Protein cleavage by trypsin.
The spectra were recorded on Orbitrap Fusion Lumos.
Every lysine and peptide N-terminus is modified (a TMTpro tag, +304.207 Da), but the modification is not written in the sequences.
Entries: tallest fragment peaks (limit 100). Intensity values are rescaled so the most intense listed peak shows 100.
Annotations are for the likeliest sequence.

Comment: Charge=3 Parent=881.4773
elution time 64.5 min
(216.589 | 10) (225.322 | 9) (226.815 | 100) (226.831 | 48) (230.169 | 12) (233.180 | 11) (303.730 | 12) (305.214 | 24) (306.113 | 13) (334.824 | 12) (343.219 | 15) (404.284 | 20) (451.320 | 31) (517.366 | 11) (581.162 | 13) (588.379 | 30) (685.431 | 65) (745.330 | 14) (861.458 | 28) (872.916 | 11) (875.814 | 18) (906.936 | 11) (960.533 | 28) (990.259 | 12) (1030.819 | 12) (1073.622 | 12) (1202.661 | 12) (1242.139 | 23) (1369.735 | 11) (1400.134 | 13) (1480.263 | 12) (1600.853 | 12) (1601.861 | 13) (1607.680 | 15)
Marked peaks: 451.32 [y1], 588.38 [y2], 685.43 [y3], 343.22 [y3^2], 1369.74 [y10], 404.28 [b1], 517.37 [b2], 861.46 [b5], 960.53 [b6], 1073.62 [b7], 1202.66 [b8], 305.21 [intact tag]
Match: VINDDVIEAGQGFGTHPHK
Assignment confidence: 99%
Close rivals: none
Matched intensity: 41%